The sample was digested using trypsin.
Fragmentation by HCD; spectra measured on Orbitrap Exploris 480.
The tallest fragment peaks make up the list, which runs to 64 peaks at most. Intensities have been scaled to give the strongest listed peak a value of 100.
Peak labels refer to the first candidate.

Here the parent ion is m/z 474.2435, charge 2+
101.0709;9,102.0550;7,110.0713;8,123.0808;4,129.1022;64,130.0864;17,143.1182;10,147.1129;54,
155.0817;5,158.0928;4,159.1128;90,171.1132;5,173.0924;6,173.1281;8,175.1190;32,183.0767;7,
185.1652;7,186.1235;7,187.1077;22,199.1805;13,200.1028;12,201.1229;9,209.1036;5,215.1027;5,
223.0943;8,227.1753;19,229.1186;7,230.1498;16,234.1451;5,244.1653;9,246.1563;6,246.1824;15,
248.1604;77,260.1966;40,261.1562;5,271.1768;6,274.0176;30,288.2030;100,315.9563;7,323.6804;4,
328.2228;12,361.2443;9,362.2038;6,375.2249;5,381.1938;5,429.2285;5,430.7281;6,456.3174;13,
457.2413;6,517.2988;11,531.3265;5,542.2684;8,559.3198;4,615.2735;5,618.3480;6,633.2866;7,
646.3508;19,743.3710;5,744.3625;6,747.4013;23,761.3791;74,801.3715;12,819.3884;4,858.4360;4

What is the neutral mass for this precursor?
First m/z − 1.00728, then × 2: 946.472 Da.

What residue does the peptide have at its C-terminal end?
K, that is, lysine.

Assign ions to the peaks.
147.1129 y1, 375.2249 y3, 531.3265 y4, 646.3508 y5, 323.6804 y5²⁺, 761.3791 y6, 381.1938 y6²⁺, 430.7281 y7²⁺, 187.1077 b2, 801.3715 b7, 129.1022 y1-H2O, 130.0864 y1-NH3, 743.3710 y6-H2O, 159.1128 a2, 102.0550 imm E

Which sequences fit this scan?
SVDDRVEK (prob. 99%)

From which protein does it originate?
Pup--protein ligase (pafA, D6BAD1, Streptomyces albidoflavus), residues 441 to 448 (not unique: other genes encoding it, 1).